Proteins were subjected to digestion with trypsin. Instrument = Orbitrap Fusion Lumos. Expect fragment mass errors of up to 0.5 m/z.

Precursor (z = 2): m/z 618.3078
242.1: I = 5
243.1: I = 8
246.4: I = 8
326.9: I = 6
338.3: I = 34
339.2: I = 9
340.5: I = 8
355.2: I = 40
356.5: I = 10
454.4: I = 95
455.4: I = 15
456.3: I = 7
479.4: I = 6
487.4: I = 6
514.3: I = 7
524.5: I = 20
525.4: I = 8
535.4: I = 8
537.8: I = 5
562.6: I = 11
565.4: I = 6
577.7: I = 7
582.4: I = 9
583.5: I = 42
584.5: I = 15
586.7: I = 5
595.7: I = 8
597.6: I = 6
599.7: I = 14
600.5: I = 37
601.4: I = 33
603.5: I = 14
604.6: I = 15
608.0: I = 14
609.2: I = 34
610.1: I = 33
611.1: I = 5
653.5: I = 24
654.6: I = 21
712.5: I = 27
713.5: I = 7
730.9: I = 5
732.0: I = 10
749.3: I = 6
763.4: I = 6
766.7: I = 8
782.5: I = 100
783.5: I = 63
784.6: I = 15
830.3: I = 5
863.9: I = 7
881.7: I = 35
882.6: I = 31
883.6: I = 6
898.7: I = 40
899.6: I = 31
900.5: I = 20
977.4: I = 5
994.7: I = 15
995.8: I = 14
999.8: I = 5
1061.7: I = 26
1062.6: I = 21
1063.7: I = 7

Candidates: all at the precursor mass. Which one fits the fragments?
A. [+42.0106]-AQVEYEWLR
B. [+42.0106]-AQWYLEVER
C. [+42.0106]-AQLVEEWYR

C, peptide [+42.0106]-AQLVEEWYR.

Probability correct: 99%
Ion assignments: 782.5 (y5); 454.4 (b4); 783.5 (y5 isotope); 583.5 (b5); 355.2 (b3); 898.7 (b7); 881.7 (y6); 609.2 (parent-H2O 2+); 338.3 (y2); 712.5 (b6); 1061.7 (b8); 653.5 (y4); 1062.6 (b8 isotope); 524.5 (y3); 455.4 (b4 isotope); 994.7 (y7); 584.5 (b5 isotope); 525.4 (y3 isotope); 713.5 (b6 isotope); 565.4 (b5-H2O); 242.1 (b2)